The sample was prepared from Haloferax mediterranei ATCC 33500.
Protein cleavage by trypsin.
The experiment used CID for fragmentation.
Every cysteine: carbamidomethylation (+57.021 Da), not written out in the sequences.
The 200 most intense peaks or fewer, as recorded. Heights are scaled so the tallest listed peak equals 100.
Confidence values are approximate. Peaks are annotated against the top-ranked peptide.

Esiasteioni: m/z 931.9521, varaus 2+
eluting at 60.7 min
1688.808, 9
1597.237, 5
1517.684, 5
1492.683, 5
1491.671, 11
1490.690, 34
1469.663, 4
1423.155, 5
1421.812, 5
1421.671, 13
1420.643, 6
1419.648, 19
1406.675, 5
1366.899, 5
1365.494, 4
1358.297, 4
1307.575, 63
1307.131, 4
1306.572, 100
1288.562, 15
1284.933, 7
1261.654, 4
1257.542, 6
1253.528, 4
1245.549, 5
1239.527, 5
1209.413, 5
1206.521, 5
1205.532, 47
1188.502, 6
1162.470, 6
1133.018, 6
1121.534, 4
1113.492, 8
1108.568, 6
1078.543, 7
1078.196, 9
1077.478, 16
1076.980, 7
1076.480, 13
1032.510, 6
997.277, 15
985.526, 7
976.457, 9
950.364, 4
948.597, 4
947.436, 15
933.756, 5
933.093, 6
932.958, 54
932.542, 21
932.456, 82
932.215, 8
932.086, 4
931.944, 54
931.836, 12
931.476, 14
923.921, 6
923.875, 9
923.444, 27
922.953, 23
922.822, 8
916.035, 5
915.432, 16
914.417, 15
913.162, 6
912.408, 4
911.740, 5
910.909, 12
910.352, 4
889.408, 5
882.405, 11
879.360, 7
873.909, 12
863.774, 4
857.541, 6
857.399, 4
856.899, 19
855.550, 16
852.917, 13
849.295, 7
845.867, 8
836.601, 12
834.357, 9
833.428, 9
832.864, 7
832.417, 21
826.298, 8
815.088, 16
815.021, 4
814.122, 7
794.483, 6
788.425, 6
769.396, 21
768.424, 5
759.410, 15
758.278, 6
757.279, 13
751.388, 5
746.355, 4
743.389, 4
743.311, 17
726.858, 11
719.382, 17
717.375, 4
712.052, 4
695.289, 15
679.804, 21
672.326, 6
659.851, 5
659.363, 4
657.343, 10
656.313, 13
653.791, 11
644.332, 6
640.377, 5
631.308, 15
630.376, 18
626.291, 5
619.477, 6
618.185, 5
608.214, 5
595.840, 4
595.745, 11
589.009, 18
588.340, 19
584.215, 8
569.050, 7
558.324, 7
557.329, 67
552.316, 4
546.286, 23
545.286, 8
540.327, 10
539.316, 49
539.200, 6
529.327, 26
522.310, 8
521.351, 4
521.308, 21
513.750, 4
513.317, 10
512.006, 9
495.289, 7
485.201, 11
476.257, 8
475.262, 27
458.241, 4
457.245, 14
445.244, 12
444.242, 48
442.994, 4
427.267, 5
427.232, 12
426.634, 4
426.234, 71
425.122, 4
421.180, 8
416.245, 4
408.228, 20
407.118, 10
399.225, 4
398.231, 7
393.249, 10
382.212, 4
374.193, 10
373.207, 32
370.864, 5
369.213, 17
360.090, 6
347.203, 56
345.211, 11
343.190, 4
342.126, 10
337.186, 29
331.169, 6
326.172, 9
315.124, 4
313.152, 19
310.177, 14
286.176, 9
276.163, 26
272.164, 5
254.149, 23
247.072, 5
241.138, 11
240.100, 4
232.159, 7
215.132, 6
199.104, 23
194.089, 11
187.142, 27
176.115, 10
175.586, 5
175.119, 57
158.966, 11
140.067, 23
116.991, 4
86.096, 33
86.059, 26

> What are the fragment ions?
175.119 y1; 276.163 y2; 347.203 y3; 475.262 y4; 588.340 y5; 717.375 y6; 832.417 y7; 947.436 y8; 1076.480 y9; 1205.532 y10; 1306.572 y11; 653.791 y11++; 1419.648 y12; 1490.690 y13; 852.917 y15++; 272.164 b3; 373.207 b4; 444.242 b5; 557.329 b6; 1688.808 b16; 457.245 y4-H2O; 458.241 y4-NH3; 1188.502 y10-NH3; 1288.562 y11-H2O; 254.149 b3-H2O; 426.234 b5-H2O; 539.316 b6-H2O; 640.377 b7-H2O; 769.396 b8-H2O; 1257.542 b12-H2O; 345.211 a4; 922.953 prec-H2O++; 931.944 prec++; 286.176 LTA internal; 86.096 L/I immonium; 445.244 b5 iso1; 1077.478 y9 iso1; 1307.575 y11 iso1; 1420.643 y12 iso1

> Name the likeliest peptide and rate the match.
{"GTLTAITEEDDELQATR": "high"}